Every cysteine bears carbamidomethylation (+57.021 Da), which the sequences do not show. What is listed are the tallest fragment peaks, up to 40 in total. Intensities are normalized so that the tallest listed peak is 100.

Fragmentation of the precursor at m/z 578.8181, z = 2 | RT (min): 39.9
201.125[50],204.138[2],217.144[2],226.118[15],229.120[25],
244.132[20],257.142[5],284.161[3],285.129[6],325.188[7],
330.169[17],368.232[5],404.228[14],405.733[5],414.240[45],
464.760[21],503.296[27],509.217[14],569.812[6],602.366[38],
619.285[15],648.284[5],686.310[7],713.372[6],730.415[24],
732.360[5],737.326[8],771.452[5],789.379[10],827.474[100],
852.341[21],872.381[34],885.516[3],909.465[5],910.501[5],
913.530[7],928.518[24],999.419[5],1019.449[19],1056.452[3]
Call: DITPQVVSAAR
Conf.: 50%
Lower-ranked matches: DLTPQVVSAAR (prob. 50%)
Peaks accounted for under the best match:
ion	m/z
a2	201.125
int PQ	226.118
b2	229.120
int PQV	325.188
b3	330.169
y4	404.228
y8-17^2+	405.733
y8^2+	414.240
y9^2+	464.760
y5	503.296
precursor-18^2+	569.812
y6	602.366
y7	730.415
y8	827.474
y9-18	910.501
y9	928.518

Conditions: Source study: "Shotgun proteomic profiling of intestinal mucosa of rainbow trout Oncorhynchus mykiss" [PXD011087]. The biological source of the sample is Oncorhynchus mykiss. Conditions of this sample: material: posterior intestinal mucosa; treatment: mock exposure (sterile tryptic soya broth); time: 3 days post exposure; extract: FASP tryptic digest. Peptides were generated by digestion with trypsin. Instrument used: TripleTOF 5600.